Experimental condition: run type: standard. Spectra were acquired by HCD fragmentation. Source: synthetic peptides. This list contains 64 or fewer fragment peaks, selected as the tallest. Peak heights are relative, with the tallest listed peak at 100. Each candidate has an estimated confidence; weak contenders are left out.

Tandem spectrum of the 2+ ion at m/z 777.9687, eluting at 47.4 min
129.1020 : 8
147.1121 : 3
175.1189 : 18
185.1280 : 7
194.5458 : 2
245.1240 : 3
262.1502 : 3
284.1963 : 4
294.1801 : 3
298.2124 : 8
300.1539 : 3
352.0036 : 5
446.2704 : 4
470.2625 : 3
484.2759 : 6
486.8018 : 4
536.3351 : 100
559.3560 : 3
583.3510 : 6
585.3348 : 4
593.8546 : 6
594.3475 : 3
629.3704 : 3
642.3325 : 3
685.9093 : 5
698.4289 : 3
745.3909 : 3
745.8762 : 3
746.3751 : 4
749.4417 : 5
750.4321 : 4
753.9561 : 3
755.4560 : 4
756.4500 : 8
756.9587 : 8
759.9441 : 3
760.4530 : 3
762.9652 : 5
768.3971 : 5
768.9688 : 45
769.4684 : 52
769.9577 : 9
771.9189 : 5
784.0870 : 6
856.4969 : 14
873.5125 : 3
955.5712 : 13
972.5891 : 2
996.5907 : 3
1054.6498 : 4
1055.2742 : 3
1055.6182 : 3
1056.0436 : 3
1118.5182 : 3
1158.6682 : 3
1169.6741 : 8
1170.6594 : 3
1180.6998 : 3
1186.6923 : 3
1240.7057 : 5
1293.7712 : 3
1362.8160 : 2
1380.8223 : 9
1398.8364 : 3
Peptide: LALADVVSARLALSR
How sure: almost certain, 99%
Modified residues: none
Elemental formula: C68H123N21O20
Error: -1.6 ppm
Backbone bonds with an ion: 11 of 14
Precursor neutral mass: 1553.923 Da
Residues the ladder does not order: L1-A2, S8-R10
Annotated peaks: y1 = 175.1189; y2 = 262.1502; y4 = 446.2704; y5 = 559.3560; y8 = 873.5125; y9 = 972.5891; y9++ = 486.8018; y10++ = 536.3351; y11 = 1186.6923; y11++ = 593.8546; y12++ = 629.3704; y13++ = 685.9093; b2 = 185.1280; b3 = 298.2124; b5 = 484.2759; b6 = 583.3510; b10 = 996.5907; b12 = 1180.6998; b13 = 1293.7712; b14 = 1380.8223; y2-NH3 = 245.1240; y6-NH3 = 698.4289; y8-NH3 = 856.4969; y9-NH3 = 955.5712; y10-NH3 = 1054.6498; y11-NH3 = 1169.6741; y11-NH3++ = 585.3348; y12-NH3 = 1240.7057; b14-H2O = 1362.8160; parent-H2O++ = 768.9688; parent-NH3++ = 769.4684; int. LAD = 300.1539